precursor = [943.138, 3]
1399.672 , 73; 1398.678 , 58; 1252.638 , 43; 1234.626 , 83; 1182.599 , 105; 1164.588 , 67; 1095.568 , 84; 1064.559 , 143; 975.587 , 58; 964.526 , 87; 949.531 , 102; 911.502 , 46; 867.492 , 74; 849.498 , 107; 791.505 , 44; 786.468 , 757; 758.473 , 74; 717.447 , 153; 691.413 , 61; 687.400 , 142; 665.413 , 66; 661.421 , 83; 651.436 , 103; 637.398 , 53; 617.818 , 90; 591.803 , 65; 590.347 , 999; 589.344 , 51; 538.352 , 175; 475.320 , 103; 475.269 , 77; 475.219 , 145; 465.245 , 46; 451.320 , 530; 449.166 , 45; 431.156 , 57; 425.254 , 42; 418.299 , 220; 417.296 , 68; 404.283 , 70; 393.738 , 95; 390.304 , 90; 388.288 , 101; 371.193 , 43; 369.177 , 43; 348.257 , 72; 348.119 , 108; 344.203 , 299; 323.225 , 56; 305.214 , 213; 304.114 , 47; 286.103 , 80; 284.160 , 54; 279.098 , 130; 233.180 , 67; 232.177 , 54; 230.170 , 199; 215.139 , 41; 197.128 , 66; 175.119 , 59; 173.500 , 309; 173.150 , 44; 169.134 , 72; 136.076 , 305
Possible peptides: {"[TMTpro]-LGDPVYDSTISESMDDM[Oxidation]LSK[TMTpro]": "45%", "[TMTpro]-LGDPVYDSTISESM[Oxidation]DDMLSK[TMTpro]": "45%"}
Protein match: Glutathione hydrolase 7 (Ggt7, Q99MZ4) | Residues: 422-441 | Organism: Rattus norvegicus
Ion assignments, taking the likeliest candidate:
1399.672 , 73 [y10-CH4SO iso1]; 1398.678 , 58 [y10-CH4SO]; 1252.638 , 43 [b9]; 1234.626 , 83 [b9-H2O]; 1182.599 , 105 [y8-CH4SO]; 1164.588 , 67 [?]; 1095.568 , 84 [y7-CH4SO]; 1064.559 , 143 [b7]; 975.587 , 58 [?]; 964.526 , 87 [y6-CH4SO]; 949.531 , 102 [b6]; 911.502 , 46 [?]; 867.492 , 74 [?]; 849.498 , 107 [y5-CH4SO]; 791.505 , 44 [?]; 786.468 , 757 [b5]; 758.473 , 74 [a5]; 717.447 , 153 [?]; 691.413 , 61 [?]; 687.400 , 142 [b4]; 665.413 , 66 [?]; 661.421 , 83 [?]; 651.436 , 103 [y3]; 637.398 , 53 [?]; 617.818 , 90 [?]; 591.803 , 65 [?]; 590.347 , 999 [b3]; 589.344 , 51 [?]; 538.352 , 175 [y2]; 475.320 , 103 [b2]; 475.269 , 77 [?]; 475.219 , 145 [int DPVY]; 465.245 , 46 [?]; 451.320 , 530 [y1]; 449.166 , 45 [?]; 431.156 , 57 [?]; 425.254 , 42 [?]; 418.299 , 220 [b1]; 417.296 , 68 [?]; 404.283 , 70 [?]; 393.738 , 95 [?]; 390.304 , 90 [a1]; 388.288 , 101 [?]; 371.193 , 43 [?]; 369.177 , 43 [int GDPV]; 348.257 , 72 [?]; 348.119 , 108 [?]; 344.203 , 299 [?]; 323.225 , 56 [?]; 305.214 , 213 [intact tag]; 304.114 , 47 [int DST]; 286.103 , 80 [int DST-H2O]; 284.160 , 54 [?]; 279.098 , 130 [int YD]; 233.180 , 67 [?]; 232.177 , 54 [?]; 230.170 , 199 [?]; 215.139 , 41 [int TI]; 197.128 , 66 [int PV]; 175.119 , 59 [?]; 173.500 , 309 [?]; 173.150 , 44 [?]; 169.134 , 72 [int PV-CO]; 136.076 , 305 [immonium Y]

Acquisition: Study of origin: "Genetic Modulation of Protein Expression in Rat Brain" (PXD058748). The sample under study is from Rattus norvegicus. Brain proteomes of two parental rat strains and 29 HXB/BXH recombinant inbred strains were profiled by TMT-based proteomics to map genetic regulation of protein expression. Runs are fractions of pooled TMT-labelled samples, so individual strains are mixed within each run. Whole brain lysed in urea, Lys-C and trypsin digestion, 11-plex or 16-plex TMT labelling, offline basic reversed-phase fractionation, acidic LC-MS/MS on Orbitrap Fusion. Sample conditions: material: whole brain. For digestion, trypsin was used. Setup: Orbitrap Fusion, HCD.